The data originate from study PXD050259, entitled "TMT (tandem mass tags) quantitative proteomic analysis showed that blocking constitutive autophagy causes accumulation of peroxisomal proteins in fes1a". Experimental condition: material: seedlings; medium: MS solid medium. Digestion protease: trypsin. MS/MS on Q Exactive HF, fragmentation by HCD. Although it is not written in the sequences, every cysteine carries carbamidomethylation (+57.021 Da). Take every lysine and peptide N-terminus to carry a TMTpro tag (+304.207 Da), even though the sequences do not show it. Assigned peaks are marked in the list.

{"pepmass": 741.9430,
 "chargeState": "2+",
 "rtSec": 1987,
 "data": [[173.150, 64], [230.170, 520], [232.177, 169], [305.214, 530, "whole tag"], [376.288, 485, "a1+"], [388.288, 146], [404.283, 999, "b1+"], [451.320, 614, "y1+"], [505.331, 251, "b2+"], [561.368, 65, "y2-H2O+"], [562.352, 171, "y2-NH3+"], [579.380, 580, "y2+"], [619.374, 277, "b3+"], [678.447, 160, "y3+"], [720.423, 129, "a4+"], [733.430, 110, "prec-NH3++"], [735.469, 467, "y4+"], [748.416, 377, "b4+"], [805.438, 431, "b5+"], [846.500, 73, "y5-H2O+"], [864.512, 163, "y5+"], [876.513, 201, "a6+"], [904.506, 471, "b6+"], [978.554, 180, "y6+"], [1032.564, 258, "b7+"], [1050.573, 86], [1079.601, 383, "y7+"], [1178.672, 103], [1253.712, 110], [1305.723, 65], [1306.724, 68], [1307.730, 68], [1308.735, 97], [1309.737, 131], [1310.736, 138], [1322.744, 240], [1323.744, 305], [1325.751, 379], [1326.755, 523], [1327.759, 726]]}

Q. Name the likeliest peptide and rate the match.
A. VTNEGVQK, probability 99%

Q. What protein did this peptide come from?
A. 5-methyltetrahydropteroyltriglutamate--homocysteine methyltransferase 1 (MS1, O50008), residues 393 to 400 (other genes whose proteins hold it: 1).

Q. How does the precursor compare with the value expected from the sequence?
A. Taking 741.9422 as the calculated m/z, the error equals +1.1 ppm.

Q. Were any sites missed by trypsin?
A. Count: 0.